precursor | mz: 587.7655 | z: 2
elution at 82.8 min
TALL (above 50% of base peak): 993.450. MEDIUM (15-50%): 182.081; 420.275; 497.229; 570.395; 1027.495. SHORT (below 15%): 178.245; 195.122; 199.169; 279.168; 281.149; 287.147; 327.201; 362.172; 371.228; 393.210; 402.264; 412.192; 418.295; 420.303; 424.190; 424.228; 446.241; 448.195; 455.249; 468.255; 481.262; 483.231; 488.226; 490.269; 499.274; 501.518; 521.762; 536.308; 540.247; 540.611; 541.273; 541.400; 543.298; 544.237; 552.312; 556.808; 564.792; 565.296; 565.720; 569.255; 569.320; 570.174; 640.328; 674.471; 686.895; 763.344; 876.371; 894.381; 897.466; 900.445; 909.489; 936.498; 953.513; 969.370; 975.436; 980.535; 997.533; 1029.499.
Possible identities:
#1 EPFNFQMVY (prob. 0.99)
Molecular formula: C56H75N11O15S | Calculated mass: 1173.5165 Da | Precursor mass error: -0.0 ppm | Measured neutral mass: 1173.516 Da
Marked peaks:
182.081 y1
281.149 y2
412.192 y3
540.247 y4
763.344 b6
876.371 b7-H2O
894.381 b7
975.436 b8-H2O
993.450 b8

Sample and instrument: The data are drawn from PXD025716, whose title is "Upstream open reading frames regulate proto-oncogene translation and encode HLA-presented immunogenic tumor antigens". The biological source of the sample is Homo sapiens. The spectra come from peptides that were not subjected to protease digestion. Fragment ions were generated by CID.